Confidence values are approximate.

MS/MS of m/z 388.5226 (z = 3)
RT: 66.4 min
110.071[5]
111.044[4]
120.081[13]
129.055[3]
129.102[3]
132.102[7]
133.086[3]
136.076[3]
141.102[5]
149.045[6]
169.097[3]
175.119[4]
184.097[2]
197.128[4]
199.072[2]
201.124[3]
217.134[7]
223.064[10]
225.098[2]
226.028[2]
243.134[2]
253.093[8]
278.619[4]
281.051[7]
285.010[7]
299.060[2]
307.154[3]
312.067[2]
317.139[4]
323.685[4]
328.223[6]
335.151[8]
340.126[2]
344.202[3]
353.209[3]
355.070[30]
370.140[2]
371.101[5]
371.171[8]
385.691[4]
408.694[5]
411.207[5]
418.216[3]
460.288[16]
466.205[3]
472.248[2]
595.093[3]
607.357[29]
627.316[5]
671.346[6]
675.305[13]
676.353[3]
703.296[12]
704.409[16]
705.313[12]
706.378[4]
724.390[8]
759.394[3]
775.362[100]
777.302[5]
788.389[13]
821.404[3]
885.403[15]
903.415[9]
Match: DHM[+15.9949]RFISEL (prob. 0.99)
Mods: oxidation on M3; Molecular formula: C50H78N14O16S; Precursor mass error: +1.6 ppm; From protein: Cytoplasmic FMR1-interacting protein 1 (CYFIP1, Q7L576); Location: 355-363; Organism: Homo sapiens; Measured neutral mass: 1162.546 Da
Peak labels: {"110.071": "H immonium", "120.081": "F immonium", "132.102": "y1", "225.098": "a2", "243.134": "y2-H2O", "253.093": "b2", "278.619": "b4^2", "408.694": "b6^2", "675.305": "a5", "703.296": "b5", "885.403": "b7-H2O", "903.415": "b7"}

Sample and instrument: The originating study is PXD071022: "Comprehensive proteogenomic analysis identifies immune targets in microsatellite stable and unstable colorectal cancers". Source species: Homo sapiens. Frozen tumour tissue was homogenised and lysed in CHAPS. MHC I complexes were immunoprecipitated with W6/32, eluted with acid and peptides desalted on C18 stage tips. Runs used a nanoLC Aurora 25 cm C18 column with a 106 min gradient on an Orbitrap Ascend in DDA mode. Experimental condition: material: primary tumor tissue (colon); clinical group: colorectal adenocarcinoma; extract: HLA class I peptides (W6/32 immunoprecipitation). A protease was not used on the sample before the peptides were measured. Instrument: Orbitrap Ascend.